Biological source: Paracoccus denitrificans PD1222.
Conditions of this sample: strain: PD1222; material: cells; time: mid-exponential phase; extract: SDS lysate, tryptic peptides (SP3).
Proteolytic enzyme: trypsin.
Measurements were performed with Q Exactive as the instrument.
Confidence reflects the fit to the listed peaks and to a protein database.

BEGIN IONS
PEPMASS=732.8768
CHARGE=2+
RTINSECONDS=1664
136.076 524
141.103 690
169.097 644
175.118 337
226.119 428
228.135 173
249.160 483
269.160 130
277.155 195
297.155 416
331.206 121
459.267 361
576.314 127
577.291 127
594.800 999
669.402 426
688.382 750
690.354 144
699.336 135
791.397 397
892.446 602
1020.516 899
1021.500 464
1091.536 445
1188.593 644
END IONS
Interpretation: LYPAGATTNSASGVR
How sure: very strong
Calculated monoisotopic mass: 1463.7369 Da | Precursor mass error: +1.5 ppm | Protein: Dihydroorotase (pyrC, A1BAI7)
Identified fragments: [(594.800, "y13 2+"), (1020.516, "y11"), (141.103, "internal-PA-CO"), (1188.593, "y13"), (169.097, "internal-PA"), (892.446, "y9"), (136.076, "imm Y"), (249.160, "a2"), (1091.536, "y12"), (226.119, "internal-PAG"), (297.155, "internal-PAGA"), (791.397, "y8"), (175.118, "y1"), (277.155, "b2"), (690.354, "y7"), (576.314, "y6"), (331.206, "y3")]